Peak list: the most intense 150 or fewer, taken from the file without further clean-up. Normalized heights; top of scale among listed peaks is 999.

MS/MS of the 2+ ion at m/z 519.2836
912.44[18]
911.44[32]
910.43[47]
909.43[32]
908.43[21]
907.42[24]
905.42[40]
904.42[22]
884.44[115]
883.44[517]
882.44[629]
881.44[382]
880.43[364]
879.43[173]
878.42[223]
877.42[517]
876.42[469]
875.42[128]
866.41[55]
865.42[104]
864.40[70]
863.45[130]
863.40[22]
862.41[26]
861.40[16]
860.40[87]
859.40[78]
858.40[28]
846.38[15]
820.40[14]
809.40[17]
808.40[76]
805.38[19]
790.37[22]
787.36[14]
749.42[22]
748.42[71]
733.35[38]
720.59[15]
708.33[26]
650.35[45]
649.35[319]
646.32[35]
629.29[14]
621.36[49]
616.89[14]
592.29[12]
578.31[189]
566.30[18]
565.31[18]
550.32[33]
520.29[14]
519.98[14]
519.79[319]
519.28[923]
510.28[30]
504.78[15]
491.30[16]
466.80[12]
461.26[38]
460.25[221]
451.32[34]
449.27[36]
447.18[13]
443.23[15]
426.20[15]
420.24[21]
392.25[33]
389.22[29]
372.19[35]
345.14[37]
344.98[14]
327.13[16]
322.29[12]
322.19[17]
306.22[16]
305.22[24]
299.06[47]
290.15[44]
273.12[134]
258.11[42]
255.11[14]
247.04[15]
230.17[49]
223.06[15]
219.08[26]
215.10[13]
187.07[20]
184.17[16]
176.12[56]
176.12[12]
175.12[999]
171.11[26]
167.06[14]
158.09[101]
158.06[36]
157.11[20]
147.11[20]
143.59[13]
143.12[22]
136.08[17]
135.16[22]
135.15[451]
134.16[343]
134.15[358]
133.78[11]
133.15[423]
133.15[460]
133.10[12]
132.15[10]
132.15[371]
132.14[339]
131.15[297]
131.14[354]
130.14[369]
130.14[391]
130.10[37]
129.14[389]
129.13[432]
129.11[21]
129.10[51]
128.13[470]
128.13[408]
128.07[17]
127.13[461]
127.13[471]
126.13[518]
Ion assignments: reporter ion = 126.13, reporter ion = 127.13, reporter ion = 127.13, reporter ion = 128.13, reporter ion = 128.13, imm(R) = 129.11, reporter ion = 129.13, reporter ion = 129.14, reporter ion = 130.14, reporter ion = 130.14, reporter ion = 131.14, reporter ion = 131.15, reporter ion = 132.14, reporter ion = 132.15, reporter ion = 132.15, reporter ion = 133.15, reporter ion = 133.15, reporter ion = 134.15, reporter ion = 134.16, reporter ion = 135.15, reporter ion = 135.16, y1-H2O = 157.11, y1-NH3 = 158.09, y1 = 175.12, y1 isotope = 176.12, int(GEA) = 258.11, y2-NH3 = 273.12, y2 = 290.15, whole tag = 305.22, y3-NH3 = 372.19, y3 = 389.22, b1 = 392.25, y4-NH3 = 443.23, b2 = 449.27, y4 = 460.25, y4 isotope = 461.26, p-H2O++ = 510.28, p++ = 519.28, p++ isotope = 519.79, p++ 2nd isotope = 520.29, a3 = 550.32, b3 = 578.31, a4 = 621.36, y6-NH3 = 629.29, y6 = 646.32, b4 = 649.35, b4 isotope = 650.35, b5 = 748.42, b5 isotope = 749.42, b6 = 863.45
Plausible peptides: {"(tmtpro)-SGEAVDR": "near certain, 99%"}
Mods: a TMTpro tag on the N-terminus
Calculated mass: 1036.5474 Da
Share of listed intensity explained: 68%
Cleavages seen: 6 of 6
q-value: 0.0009
Protein match: Cullin-4A (Cul4a, Q3TCH7)
Position in protein: 205-211
Species: Mus musculus
Observed mass: 1036.553 Da

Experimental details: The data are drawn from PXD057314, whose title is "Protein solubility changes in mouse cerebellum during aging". The biological material was derived from Mus musculus. The study examines how protein solubility in mouse cerebellum changes with age, profiling soluble and insoluble (insolubilome) tissue fractions. Samples were pooled in one 18-plex TMT set, and each run is one basic pH reverse phase fraction of that pooled mix. Sample conditions: run type: fraction series; material: cerebellum; fraction: 20. The digesting enzyme was trypsin. Run on Orbitrap Exploris 480, fragmented with HCD.